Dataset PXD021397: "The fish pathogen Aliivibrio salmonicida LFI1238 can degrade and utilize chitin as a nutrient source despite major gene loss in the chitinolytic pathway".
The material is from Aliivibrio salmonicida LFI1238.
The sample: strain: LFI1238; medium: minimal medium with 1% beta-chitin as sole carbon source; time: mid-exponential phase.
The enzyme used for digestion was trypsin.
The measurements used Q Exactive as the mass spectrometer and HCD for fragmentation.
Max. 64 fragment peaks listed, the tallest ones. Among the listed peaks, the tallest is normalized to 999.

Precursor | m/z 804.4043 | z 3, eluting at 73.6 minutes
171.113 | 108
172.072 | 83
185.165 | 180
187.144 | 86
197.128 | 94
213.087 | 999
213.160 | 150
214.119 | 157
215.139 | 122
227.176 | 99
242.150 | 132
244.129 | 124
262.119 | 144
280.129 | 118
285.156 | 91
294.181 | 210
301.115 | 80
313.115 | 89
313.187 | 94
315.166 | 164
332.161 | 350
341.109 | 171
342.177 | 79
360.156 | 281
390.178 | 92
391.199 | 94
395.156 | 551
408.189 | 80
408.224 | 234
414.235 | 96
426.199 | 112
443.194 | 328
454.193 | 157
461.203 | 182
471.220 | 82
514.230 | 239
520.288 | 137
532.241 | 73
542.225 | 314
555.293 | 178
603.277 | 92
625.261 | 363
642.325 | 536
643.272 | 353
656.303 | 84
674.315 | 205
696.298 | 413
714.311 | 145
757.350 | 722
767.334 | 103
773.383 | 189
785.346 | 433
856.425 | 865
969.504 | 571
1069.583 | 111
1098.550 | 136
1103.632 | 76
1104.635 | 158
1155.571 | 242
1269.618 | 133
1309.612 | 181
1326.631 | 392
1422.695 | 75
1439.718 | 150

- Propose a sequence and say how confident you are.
  QAPDFTAAAVLGNGEIVDSFNFK
Assignment confidence: 99%

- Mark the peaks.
  171.113: int(AV), 172.072: int(GN), 185.165: int(VL-CO), 213.087: int(PD), 213.160: int(VL), 214.119: int(AAA), 242.150: int(AAV), 244.129: int(TAA), 262.119: int(FN), 280.129: b3-NH3, 285.156: int(LGN), 294.181: y2, 301.115: int(NGE), 313.187: int(AAAV), 315.166: int(TAAA), 342.177: int(LGNG), 360.156: int(PDF), 391.199: y3-NH3, 395.156: b4-NH3, 408.224: y3, 461.203: int(PDFT), 532.241: int(PDFTA), 542.225: b5-NH3, 555.293: y4, 603.277: int(PDFTAA), 642.325: y5, 643.272: b6-NH3, 714.311: b7-NH3, 757.350: y6, 785.346: b8-NH3, 856.425: y7, 969.504: y8, 1098.550: y9, 1155.571: y10, 1269.618: y11, 1309.612: y12-NH3, 1326.631: y12, 1422.695: y13-NH3, 1439.718: y13

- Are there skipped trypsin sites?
  No, none.

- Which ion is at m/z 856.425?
  m/z 856.425, ion y7, the last 7 residues (VDSFNFK), charge 1+.